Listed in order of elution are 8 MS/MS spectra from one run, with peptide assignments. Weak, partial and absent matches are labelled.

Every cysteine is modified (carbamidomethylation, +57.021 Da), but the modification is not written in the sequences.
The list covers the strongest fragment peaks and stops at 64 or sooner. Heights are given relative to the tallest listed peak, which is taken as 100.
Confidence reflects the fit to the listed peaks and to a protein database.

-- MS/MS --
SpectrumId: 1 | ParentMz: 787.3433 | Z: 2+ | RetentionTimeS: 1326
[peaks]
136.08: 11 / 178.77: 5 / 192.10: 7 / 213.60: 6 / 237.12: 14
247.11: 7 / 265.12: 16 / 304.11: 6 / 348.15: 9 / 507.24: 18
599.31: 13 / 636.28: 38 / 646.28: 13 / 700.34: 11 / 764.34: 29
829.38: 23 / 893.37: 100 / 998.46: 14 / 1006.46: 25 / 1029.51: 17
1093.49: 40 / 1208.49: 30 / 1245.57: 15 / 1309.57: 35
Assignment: YTTDSIEQEGM[Oxidation]QR
Reliability: 99%
Could also be: none in contention
Bond coverage: 7 of 12 | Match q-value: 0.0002 | Protein match: RE57978p (Dmel\CG18528, Q9VC87) | Taxon: Drosophila melanogaster | Stretches of unproven order: Y1-T2, T3-D4, G10-R13
Ions assigned: 136.08 imm Y, 237.12 a2, 247.11 b2-H2O, 265.12 b2, 304.11 internal TDS, 348.15 b3-H2O, 507.24 y4, 636.28 y5, 646.28 y11-H2O²⁺, 700.34 y6-CH4SO, 764.34 y6, 829.38 y7-CH4SO, 893.37 y7, 1006.46 y8, 1093.49 y9, 1245.57 y11-CH4SO, 1309.57 y11

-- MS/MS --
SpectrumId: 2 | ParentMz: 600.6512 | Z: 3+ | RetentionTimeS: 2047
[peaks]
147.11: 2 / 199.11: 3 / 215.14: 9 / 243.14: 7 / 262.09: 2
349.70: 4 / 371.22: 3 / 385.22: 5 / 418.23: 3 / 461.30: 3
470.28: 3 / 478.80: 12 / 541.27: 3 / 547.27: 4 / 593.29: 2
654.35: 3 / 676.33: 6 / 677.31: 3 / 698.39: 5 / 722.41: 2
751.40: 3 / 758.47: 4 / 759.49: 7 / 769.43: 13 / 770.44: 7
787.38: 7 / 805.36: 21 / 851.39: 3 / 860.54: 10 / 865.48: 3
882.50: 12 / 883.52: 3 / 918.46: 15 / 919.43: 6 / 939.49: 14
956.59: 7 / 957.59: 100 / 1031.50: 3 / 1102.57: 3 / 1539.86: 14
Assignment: AKLEQQALLEEEAEAK
Reliability: 90%
Could also be: none in contention
Bond coverage: 8 of 15 | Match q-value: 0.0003 | Protein match: Eukaryotic translation initiation factor 3 subunit J (eIF3j, Q7K550) | Taxon: Drosophila melanogaster | Stretches of unproven order: A1-Q6, A13-A15
Ions assigned: 147.11 y1, 349.70 b6²⁺, 385.22 b7²⁺, 418.23 y4, 547.27 y5, 676.33 y6, 698.39 b6, 751.40 b7-H2O, 769.43 b7, 805.36 y7, 865.48 b8-NH3, 882.50 b8, 918.46 y8, 1102.57 y10

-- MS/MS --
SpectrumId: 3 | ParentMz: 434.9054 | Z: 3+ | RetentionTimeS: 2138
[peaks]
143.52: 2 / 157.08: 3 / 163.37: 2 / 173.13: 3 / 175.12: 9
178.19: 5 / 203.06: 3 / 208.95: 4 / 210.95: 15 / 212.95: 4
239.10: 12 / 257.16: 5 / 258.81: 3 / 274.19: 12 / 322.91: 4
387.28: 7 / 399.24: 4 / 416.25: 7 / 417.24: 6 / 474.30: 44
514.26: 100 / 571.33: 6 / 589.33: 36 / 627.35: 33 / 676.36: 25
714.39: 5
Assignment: RLEDLSDSIVR
Reliability: 99%
Could also be: none in contention
Bond coverage: 8 of 10 | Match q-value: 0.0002 | Protein match: Transmembrane emp24 domain-containing protein bai (bai, Q8SXY6) | Taxon: Drosophila melanogaster | Stretches of unproven order: R1-E3
Ions assigned: 175.12 y1, 257.16 y2-NH3, 274.19 y2, 387.28 y3, 399.24 b3, 474.30 y4, 514.26 b4, 571.33 y5-H2O, 589.33 y5, 627.35 b5, 676.36 y6, 714.39 b6

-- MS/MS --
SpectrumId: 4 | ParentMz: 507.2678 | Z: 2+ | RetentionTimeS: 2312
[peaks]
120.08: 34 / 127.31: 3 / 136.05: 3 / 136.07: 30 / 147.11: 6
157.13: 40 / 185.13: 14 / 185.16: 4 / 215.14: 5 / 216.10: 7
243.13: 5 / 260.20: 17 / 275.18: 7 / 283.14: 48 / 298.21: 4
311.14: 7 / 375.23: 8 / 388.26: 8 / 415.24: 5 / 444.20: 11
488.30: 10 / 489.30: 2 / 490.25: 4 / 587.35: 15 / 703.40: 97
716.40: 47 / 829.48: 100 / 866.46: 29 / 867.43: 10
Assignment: FYSQIDLK
Reliability: 99%
Could also be: none in contention
Bond coverage: 6 of 7 | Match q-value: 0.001 | Protein match: Queuosine 5'-phosphate N-glycosylase/hydrolase (Dmel\CG9752, Q9W2I2) | Taxon: Drosophila melanogaster | Stretches of unproven order: S3-Q4
Ions assigned: 120.08 imm F, 136.07 imm Y, 147.11 y1, 216.10 internal SQ, 260.20 y2, 283.14 a2, 311.14 b2, 375.23 y3, 488.30 y4, 703.40 y6, 866.46 y7, 867.43 b7

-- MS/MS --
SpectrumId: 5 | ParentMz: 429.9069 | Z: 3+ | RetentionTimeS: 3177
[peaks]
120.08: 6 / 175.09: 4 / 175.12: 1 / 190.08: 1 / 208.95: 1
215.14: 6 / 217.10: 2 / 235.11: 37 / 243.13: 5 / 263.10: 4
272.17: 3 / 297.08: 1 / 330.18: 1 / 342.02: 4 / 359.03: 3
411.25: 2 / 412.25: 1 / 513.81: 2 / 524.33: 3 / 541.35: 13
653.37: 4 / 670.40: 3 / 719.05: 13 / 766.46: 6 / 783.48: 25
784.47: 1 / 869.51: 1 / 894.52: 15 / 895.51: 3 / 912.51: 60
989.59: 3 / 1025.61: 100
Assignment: DFIELELRPR
Reliability: 99%
Could also be: none in contention
Bond coverage: 6 of 9 | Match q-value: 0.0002 | Stretches of unproven order: D1-F2, I3-E4, L7-R8
Ions assigned: 120.08 imm F, 175.12 y1, 215.14 internal IE-CO, 235.11 a2, 243.13 internal IE, 263.10 b2, 272.17 y2, 411.25 y3-NH3, 524.33 y4-NH3, 541.35 y4, 653.37 y5-NH3, 670.40 y5, 766.46 y6-NH3, 783.48 y6, 894.52 y7-H2O, 895.51 y7-NH3, 1025.61 y8

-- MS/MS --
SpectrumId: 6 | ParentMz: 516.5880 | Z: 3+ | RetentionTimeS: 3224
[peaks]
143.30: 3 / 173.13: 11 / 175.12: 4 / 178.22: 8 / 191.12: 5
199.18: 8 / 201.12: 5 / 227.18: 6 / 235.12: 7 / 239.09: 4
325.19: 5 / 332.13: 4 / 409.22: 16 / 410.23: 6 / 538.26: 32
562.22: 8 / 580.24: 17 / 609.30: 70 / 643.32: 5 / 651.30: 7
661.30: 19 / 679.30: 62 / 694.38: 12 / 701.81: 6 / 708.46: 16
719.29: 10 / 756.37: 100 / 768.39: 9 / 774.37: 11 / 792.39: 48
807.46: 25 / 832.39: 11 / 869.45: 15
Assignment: HPDETVIFAEFSR
Reliability: 99%
Could also be: none in contention
Bond coverage: 8 of 12 | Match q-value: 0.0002 | Stretches of unproven order: H1-P2, D3-T5, F11-S12
Ions assigned: 173.13 internal TV-CO, 175.12 y1, 201.12 internal TV, 235.12 b2, 332.13 b3-H2O, 409.22 y3, 538.26 y4, 580.24 b5, 609.30 y5, 661.30 b6-H2O, 679.30 b6, 756.37 y6, 774.37 b7-H2O, 792.39 b7, 869.45 y7

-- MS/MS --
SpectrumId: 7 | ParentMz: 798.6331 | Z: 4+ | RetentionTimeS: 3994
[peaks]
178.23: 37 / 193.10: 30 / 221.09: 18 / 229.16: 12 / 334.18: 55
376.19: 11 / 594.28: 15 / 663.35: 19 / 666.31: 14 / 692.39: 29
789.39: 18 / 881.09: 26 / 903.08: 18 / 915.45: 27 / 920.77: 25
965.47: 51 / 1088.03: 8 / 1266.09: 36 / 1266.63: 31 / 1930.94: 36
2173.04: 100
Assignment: GYLVTQDELDQTLEQFKEM[Oxidation]FGDKPSEK
Reliability: 60%
Could also be: none in contention
Ions assigned: 193.10 a2, 221.09 b2, 334.18 b3, 965.47 y16²⁺, 2173.04 y18

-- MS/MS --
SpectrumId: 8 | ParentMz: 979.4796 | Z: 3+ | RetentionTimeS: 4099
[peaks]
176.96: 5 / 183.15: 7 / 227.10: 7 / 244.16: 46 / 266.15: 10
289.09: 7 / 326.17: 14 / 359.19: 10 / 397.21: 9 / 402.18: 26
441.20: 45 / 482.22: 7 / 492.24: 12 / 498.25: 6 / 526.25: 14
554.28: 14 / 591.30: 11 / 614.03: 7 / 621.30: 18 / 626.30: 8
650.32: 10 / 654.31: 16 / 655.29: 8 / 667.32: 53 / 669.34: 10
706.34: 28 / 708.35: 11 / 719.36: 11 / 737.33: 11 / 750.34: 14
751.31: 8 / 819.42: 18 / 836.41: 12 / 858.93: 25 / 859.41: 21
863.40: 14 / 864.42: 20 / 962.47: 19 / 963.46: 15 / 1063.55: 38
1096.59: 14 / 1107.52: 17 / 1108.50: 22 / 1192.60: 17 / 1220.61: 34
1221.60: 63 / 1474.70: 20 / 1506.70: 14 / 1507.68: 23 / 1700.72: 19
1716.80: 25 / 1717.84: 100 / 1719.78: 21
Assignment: QCLPPAPEVDIPIDAEQTVLEDFDPK
Reliability: 99%
Could also be: none in contention
Bond coverage: 13 of 25 | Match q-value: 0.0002 | Protein match: DnaJ-like-2, isoform A (Droj2, Q9VFV9) | Taxon: Drosophila melanogaster | Stretches of unproven order: Q1-C2, P4-A6, P7-D10, P12-I13, D14-Q17, D22-F23, P25-K26
Ions assigned: 244.16 y2, 266.15 internal PPA, 289.09 b2, 326.17 internal PEV, 359.19 y3, 397.21 internal APEV, 402.18 b3, 441.20 internal PEVD, 492.24 internal PPAPE, 526.25 internal PIDAE, 554.28 internal PEVDI, 621.30 y5, 654.31 internal PIDAEQ, 667.32 b6, 750.34 y6, 858.93 y15²⁺, 863.40 y7, 962.47 y8, 1063.55 y9, 1107.52 b10, 1192.60 a11, 1220.61 b11, 1506.70 y13

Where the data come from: Sample from Drosophila melanogaster. Affinity purification coupled to mass spectrometry was used to identify proteins associated with four Polycomb Response Element DNA-binding factors (Combgap, Psq, Zeste and Adf1) in Drosophila. Nuclear extracts from S2 cells were immunoprecipitated with polyclonal antibodies against each factor or with non-immune rabbit IgG as a control, each in triplicate. Sample conditions: strain: S2 cells; material: nuclear extract; extract: immunoprecipitation eluate. Cleavage enzyme: trypsin. Measurements were performed with Orbitrap Fusion Lumos as the instrument.